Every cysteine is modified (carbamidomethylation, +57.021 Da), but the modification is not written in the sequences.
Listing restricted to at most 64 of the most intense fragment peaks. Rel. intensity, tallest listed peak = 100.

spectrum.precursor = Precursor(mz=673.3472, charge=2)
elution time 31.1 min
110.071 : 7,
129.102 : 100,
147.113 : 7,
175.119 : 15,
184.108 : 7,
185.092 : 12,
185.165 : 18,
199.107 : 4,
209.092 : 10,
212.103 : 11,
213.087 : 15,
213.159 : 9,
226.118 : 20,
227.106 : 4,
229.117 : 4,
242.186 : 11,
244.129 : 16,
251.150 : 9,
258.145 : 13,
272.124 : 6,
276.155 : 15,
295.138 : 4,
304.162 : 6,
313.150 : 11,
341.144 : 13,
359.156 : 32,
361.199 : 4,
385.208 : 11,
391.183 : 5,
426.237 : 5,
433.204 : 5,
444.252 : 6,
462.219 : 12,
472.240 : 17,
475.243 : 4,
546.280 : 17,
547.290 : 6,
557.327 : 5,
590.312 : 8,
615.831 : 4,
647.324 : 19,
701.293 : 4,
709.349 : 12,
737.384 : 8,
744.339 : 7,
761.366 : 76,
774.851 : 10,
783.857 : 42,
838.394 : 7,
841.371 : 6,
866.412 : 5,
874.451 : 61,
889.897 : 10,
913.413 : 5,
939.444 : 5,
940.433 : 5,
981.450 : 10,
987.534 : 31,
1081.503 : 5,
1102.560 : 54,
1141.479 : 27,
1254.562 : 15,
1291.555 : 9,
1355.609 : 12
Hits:
1. DKDLINTANWR 99%
PTMs: none; Molecular formula: C58H92N18O19; Monoisotopic mass: 1344.6786 Da; Precursor mass error: +0.9 ppm; Backbone bonds with an ion: 10 of 10; Neutral mass: 1344.680 Da
Fragment assignments: 761.366 is y6+; 874.451 is y7+; 1102.560 is y9+; 359.156 is b3+; 987.534 is y8+; 226.118 is b2-H2O+; 647.324 is y5+; 472.240 is b4+; 546.280 is y4+; 244.129 is b2+; 175.119 is y1+; 341.144 is b3-H2O+; 744.339 is y6-NH3+; 475.243 is y3+; 615.831 is y10++; 229.117 is int(DL); 361.199 is y2+; 227.106 is b2-NH3+

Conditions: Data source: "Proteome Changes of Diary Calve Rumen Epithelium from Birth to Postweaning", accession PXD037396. The material is from Bos taurus. Sample details: strain: Holstein; material: rumen epithelium. The digest was prepared with trypsin. Peptides were fragmented with HCD and the spectra were recorded on Q Exactive HF.